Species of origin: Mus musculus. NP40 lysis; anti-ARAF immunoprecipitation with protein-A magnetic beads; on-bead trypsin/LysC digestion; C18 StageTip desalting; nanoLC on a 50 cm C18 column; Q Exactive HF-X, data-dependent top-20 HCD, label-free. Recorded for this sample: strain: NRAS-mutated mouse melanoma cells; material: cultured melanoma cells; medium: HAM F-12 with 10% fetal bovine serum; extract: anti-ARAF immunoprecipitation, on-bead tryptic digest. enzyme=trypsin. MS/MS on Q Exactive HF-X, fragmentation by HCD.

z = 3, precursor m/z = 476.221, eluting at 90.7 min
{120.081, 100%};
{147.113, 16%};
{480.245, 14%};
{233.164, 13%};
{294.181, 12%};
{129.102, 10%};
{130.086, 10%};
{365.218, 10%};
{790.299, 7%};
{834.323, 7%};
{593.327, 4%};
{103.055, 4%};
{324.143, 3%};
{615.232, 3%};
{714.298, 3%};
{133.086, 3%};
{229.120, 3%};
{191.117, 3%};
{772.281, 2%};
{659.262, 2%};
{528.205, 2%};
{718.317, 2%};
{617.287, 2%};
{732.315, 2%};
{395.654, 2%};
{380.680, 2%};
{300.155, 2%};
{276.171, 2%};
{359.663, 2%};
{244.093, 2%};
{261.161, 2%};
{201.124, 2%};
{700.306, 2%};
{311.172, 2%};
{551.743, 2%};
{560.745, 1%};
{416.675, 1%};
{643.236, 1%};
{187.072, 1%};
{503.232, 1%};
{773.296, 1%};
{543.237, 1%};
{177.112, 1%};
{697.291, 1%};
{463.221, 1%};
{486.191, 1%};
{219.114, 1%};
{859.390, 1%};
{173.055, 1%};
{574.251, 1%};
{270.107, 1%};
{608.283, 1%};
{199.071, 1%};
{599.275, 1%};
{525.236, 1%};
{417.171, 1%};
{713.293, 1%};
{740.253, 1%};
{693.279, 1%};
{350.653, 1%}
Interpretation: FLDTAFDLDAFK with an aluminium ion in place of three protons (+23.958 Da) (unlocalised), 90%
Source protein: 2-oxoglutarate dehydrogenase complex component E1 (Ogdh, Q60597)
Residues: 1009-1020
Measured neutral mass: 1425.641 Da
Fragment assignments:
| m/z | ion |
|---|---|
| 120.081 | immonium F |
| 129.102 | y1-H2O |
| 130.086 | y1-NH3 |
| 147.113 | y1 |
| 187.072 | internal-DA |
| 191.117 | internal-AF-CO |
| 201.124 | internal-LD-CO |
| 219.114 | internal-AF |
| 229.120 | internal-LD |
| 233.164 | a2 |
| 261.161 | b2 |
| 276.171 | y2-H2O |
| 294.181 | y2 |
| 300.155 | internal-LDA |
| 365.218 | y3 |
| 463.221 | y4-NH3 |
| 480.245 | y4 |
| 593.327 | y5 |
| 714.298 | y6-H2O |
| 732.315 | y6 |
| 834.323 | b7 |